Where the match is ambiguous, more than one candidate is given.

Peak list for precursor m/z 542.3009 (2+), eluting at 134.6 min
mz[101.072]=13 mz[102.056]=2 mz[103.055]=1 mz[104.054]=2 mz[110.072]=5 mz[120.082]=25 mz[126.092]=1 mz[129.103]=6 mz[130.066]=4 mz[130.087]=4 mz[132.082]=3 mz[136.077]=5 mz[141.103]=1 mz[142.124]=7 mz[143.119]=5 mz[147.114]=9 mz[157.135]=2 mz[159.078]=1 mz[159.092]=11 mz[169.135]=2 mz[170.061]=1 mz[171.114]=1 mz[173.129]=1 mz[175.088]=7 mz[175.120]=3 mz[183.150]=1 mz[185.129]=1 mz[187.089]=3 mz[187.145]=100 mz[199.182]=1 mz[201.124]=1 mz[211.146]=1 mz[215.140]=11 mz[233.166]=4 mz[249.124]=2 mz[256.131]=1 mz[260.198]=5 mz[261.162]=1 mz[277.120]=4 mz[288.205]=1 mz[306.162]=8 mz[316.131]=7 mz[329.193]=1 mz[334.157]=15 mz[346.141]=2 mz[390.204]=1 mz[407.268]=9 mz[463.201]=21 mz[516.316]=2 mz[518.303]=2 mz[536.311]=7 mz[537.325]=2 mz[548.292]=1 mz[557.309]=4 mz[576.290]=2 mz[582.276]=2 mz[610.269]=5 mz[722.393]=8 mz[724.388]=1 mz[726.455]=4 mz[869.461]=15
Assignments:
102.06: immonium E
120.08: immonium F
129.10: y1-H2O
130.09: y1-NH3
147.11: y1
159.09: immonium W
187.15: a2
215.14: b2
233.17: int IF-CO
249.12: int EF-CO
260.20: y2
261.16: int IF
277.12: int EF
306.16: int FW-CO
316.13: int WE
334.16: int FW
390.20: int EFI
407.27: y3
463.20: int FWE
518.30: y4-H2O
536.31: y4
548.29: b4
576.29: int IFWE
610.27: int FWEF
722.39: y5
869.46: y6
Leading candidate: TIFWEFIK (0.99)
Mods: none
Molecular formula: C56H78N10O12
Intensity explained: 75%
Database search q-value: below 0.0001
Order taken from the database: T1-I2

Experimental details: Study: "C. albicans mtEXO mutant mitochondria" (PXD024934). The sample material stems from Candida albicans. Sample conditions: material: isolated mitochondria; extract: FASP trypsin digest. Enzymatic digestion was performed using trypsin. Fragmentation was carried out by HCD, with LTQ Orbitrap Elite as the instrument.